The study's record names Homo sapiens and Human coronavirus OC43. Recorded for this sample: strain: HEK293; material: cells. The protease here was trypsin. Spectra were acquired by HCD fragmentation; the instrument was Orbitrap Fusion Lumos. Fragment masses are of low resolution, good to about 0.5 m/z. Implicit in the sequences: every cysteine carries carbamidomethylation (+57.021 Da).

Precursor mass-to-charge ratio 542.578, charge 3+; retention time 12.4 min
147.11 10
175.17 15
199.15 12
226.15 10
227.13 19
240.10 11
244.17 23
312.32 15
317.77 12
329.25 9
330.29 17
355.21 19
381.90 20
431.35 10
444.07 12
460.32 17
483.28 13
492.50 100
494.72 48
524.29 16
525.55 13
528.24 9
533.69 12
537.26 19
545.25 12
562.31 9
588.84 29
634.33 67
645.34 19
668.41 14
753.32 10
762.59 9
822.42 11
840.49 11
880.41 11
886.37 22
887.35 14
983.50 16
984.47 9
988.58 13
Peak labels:
y1 +K 147.11
y3 +HM(+15.99) 431.35
y5 +VD 645.34
y8 +PGS 886.37
y8^2 444.07
y9 +P 983.50
y9^2 492.50
b2 +DQ 244.17
b2-H2O 226.15
b2-NH3 227.13
b3-NH3 355.21
b4-H2O or y9-H2O^2 483.28
y4-H2O or y10^2 528.24
y8 M+1 887.35
y9 M+1 984.47
Assignment: DQQEAAPPGSVDHM(+15.99)K (99%)
Modified residues: oxidation on M14; Theoretical neutral mass: 1624.7151 Da; Share of listed intensity explained: 41%; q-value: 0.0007; Stretches of unproven order: D1-Q2, Q3-A6, P8-S10, V11-D12, H13-M14